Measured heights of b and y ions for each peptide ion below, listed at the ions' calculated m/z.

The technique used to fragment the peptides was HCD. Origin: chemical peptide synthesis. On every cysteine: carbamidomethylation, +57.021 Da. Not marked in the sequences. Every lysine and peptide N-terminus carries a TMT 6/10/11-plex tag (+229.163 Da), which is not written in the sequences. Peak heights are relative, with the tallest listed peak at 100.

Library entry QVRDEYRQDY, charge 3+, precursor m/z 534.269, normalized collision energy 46
{182.081, 27%} <y1>
{297.108, 5%} <y2>
{307.203, 14%} <b3 2+>
{358.229, 100%} <b1>
{364.716, 49%} <b4 2+>
{429.238, 62%} <b5 2+>
{457.297, 37%} <b2>
{510.769, 22%} <b6 2+>
{581.268, 31%} <y4>
{588.820, 16%} <b7 2+>
{728.425, 5%} <b4>
{744.331, 28%} <y5>
{873.374, 14%} <y6>
{988.401, 11%} <y7>
{1020.531, 10%} <b6>

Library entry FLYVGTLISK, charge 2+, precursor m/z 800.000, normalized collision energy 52
{376.276, 8%} <y1>
{377.239, 100%} <b1>
{463.308, 13%} <y2>
{490.323, 43%} <b2>
{576.392, 4%} <y3>
{653.386, 16%} <b3>
{689.476, 1%} <y4>
{752.454, 4%} <b4>
{809.476, 4%} <b5>
{910.524, 1%} <b6>

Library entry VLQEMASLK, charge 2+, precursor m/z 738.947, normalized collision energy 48
{329.239, 100%} <b1>
{376.276, 39%} <y1>
{442.323, 39%} <b2>
{489.360, 11%} <y2>
{570.381, 25%} <b3>
{576.392, 13%} <y3>
{647.429, 8%} <y4>
{699.424, 26%} <b4>
{778.469, 5%} <y5>
{830.464, 10%} <b5>
{901.501, 5%} <b6>
{907.512, 2%} <y6>
{988.534, 2%} <b7>

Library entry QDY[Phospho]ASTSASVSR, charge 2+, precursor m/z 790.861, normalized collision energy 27
{175.119, 44%} <y1>
{262.151, 33%} <y2>
{358.229, 46%} <b1>
{361.219, 9%} <y3>
{448.251, 24%} <y4>
{473.256, 100%} <b2>
{519.289, 11%} <y5>
{606.321, 20%} <y6>
{707.368, 14%} <y7>
{716.285, 14%} <b3>
{787.323, 15%} <b4>
{794.400, 15%} <y8>
{865.437, 11%} <y9>
{874.355, 8%} <b5>
{975.402, 10%} <b6>
{1108.467, 38%} <y10>
{1133.471, 10%} <b8>
{1223.494, 26%} <y11>
{1406.604, 9%} <b11>

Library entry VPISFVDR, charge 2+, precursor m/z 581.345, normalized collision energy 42
{175.119, 100%} <y1>
{290.146, 7%} <y2>
{329.239, 71%} <b1>
{389.214, 5%} <y3>
{426.291, 3%} <b2>
{536.283, 5%} <y4>
{539.375, 12%} <b3>
{623.315, 16%} <y5>
{626.407, 23%} <b4>
{736.399, 6%} <y6>
{773.476, 10%} <b5>
{833.452, 87%} <y7>
{872.544, 3%} <b6>

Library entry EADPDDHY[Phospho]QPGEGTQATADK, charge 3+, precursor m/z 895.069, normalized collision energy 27
{359.213, 4%} <b1>
{376.276, 20%} <y1>
{430.250, 2%} <b2>
{491.303, 8%} <y2>
{505.225, 9%} <b7 2+>
{545.277, 64%} <b3>
{562.340, 9%} <y3>
{626.740, 31%} <b8 2+>
{652.338, 66%} <y11 2+>
{663.387, 19%} <y4>
{690.769, 100%} <b9 2+>
{716.367, 7%} <y12 2+>
{734.425, 17%} <y5>
{739.295, 3%} <b10 2+>
{757.357, 14%} <b5>
{767.806, 8%} <b11 2+>
{832.327, 37%} <b12 2+>
{837.882, 3%} <y13 2+>
{860.838, 8%} <b13 2+>
{872.383, 12%} <b6>
{906.412, 13%} <y14 2+>
{911.362, 7%} <b14 2+>
{963.531, 8%} <y7>
{963.925, 17%} <y15 2+>
{975.391, 13%} <b15 2+>
{1009.442, 7%} <b7>
{1010.910, 10%} <b16 2+>
{1020.552, 22%} <y8>
{1069.965, 51%} <y17 2+>
{1096.952, 2%} <b18 2+>
{1149.595, 4%} <y9>
{1154.466, 10%} <b19 2+>
{1206.616, 3%} <y10>
{1252.472, 6%} <b8>
{1303.669, 37%} <y11>
{1380.531, 18%} <b9>
{1431.728, 5%} <y12>

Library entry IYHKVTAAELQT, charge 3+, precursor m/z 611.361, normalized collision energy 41
{120.066, 43%} <y1>
{248.124, 10%} <y2>
{322.192, 45%} <b3 2+>
{343.254, 47%} <b1>
{500.821, 98%} <b4 2+>
{506.318, 62%} <b2>
{550.355, 53%} <b5 2+>
{600.879, 73%} <b6 2+>
{636.397, 100%} <b7 2+>
{643.377, 17%} <b3>
{671.916, 98%} <b8 2+>
{736.437, 78%} <b9 2+>
{745.414, 4%} <y11 2+>
{792.979, 5%} <b10 2+>

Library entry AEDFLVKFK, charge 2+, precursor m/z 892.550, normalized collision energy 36
{301.207, 23%} <b1>
{376.276, 31%} <y1>
{430.250, 25%} <b2>
{490.339, 6%} <y4 2+>
{523.344, 36%} <y2>
{545.277, 100%} <b3>
{546.881, 5%} <y5 2+>
{620.415, 47%} <y6 2+>
{631.381, 20%} <b7 2+>
{677.929, 8%} <y7 2+>
{692.345, 34%} <b4>
{704.916, 12%} <b8 2+>
{742.450, 7%} <y8 2+>
{805.429, 46%} <b5>
{880.602, 52%} <y3>
{904.498, 36%} <b6>
{979.670, 31%} <y4>
{1092.755, 17%} <y5>
{1239.823, 49%} <y6>
{1261.756, 24%} <b7>
{1354.850, 14%} <y7>
{1408.824, 10%} <b8>
{1483.892, 12%} <y8>

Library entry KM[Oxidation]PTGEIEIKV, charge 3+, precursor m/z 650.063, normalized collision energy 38
{118.086, 3%} <y1>
{294.218, 43%} <b1 2+>
{294.718, 13%} <y3 2+>
{367.735, 25%} <b2 2+>
{416.262, 11%} <b3 2+>
{466.786, 10%} <b4 2+>
{475.344, 100%} <y2>
{495.296, 6%} <b5 2+>
{559.337, 3%} <y8 2+>
{559.818, 32%} <b6 2+>
{587.428, 43%} <b1>
{588.428, 87%} <y3>
{607.863, 3%} <y9 2+>
{616.360, 24%} <b7 2+>
{680.881, 38%} <b8 2+>
{681.381, 17%} <y10 2+>
{717.471, 76%} <y4>
{737.423, 10%} <b9 2+>
{830.555, 38%} <y5>
{959.597, 8%} <y6>
{1016.619, 35%} <y7>
{1117.667, 8%} <y8>
{1214.719, 29%} <y9>

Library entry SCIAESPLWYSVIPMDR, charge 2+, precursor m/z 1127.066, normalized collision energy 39
{175.119, 100%} <y1>
{290.146, 10%} <y2>
{317.202, 34%} <b1>
{477.233, 86%} <b2>
{518.239, 88%} <y4>
{590.317, 49%} <b3>
{631.323, 21%} <y5>
{661.354, 55%} <b4>
{790.397, 78%} <b5>
{817.424, 14%} <y7>
{877.429, 71%} <b6>
{980.487, 9%} <y8>
{1087.566, 43%} <b8>
{1376.703, 25%} <y11>
{1463.735, 20%} <y12>

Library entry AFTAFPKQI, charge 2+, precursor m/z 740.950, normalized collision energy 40
{260.160, 2%} <y2>
{301.207, 80%} <b1>
{448.276, 50%} <b2>
{549.323, 49%} <b3>
{611.373, 14%} <b7 2+>
{617.418, 10%} <y3>
{620.361, 69%} <b4>
{675.403, 10%} <b8 2+>
{714.471, 100%} <y4>
{767.429, 48%} <b5>
{861.540, 18%} <y5>
{932.577, 5%} <y6>
{1033.624, 9%} <y7>
{1180.693, 4%} <y8>

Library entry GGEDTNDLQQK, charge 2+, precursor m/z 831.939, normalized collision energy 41
{344.213, 6%} <b2>
{376.276, 44%} <y1>
{473.256, 14%} <b3>
{504.334, 30%} <y2>
{588.283, 66%} <b4>
{632.393, 19%} <y3>
{689.330, 8%} <b5>
{745.477, 32%} <y4>
{803.373, 14%} <b6>
{860.504, 7%} <y5>
{918.400, 100%} <b7>
{1031.484, 18%} <b8>
{1075.594, 8%} <y7>
{1159.543, 19%} <b9>
{1287.601, 9%} <b10>

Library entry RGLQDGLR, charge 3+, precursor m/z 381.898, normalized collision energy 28
{175.119, 53%} <y1>
{193.639, 9%} <b1 2+>
{222.150, 7%} <b2 2+>
{230.629, 1%} <y4 2+>
{278.692, 4%} <b3 2+>
{288.203, 5%} <y2>
{294.659, 1%} <y5 2+>
{342.721, 13%} <b4 2+>
{345.224, 85%} <y3>
{386.271, 1%} <b1>
{400.235, 100%} <b5 2+>
{428.746, 73%} <b6 2+>
{460.251, 42%} <y4>
{485.288, 27%} <b7 2+>
{556.377, 12%} <b3>
{588.310, 17%} <y5>
{701.394, 5%} <y6>
{758.416, 8%} <y7>
{799.462, 2%} <b5>
{856.484, 11%} <b6>

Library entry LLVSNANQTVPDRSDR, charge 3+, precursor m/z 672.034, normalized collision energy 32
{175.119, 97%} <y1>
{267.143, 100%} <y4 2+>
{290.146, 2%} <y2>
{343.254, 31%} <b1>
{373.183, 14%} <y6 2+>
{377.178, 7%} <y3>
{422.717, 6%} <y7 2+>
{456.338, 29%} <b2>
{473.241, 6%} <y8 2+>
{533.279, 7%} <y4>
{537.270, 4%} <y9 2+>
{555.407, 32%} <b3>
{594.292, 4%} <y10 2+>
{629.810, 4%} <y11 2+>
{642.439, 13%} <b4>
{686.832, 3%} <y12 2+>
{730.348, 16%} <y13 2+>
{745.359, 11%} <y6>
{756.482, 21%} <b5>
{779.882, 13%} <y14 2+>
{819.462, 2%} <b13 2+>
{827.519, 15%} <b6>
{836.424, 20%} <y15 2+>
{844.427, 1%} <y7>
{920.492, 45%} <b15 2+>
{941.562, 11%} <b7>
{945.475, 2%} <y8>
{1069.620, 3%} <b8>
{1170.668, 3%} <b9>
{1269.736, 3%} <b10>
{1481.816, 6%} <b12>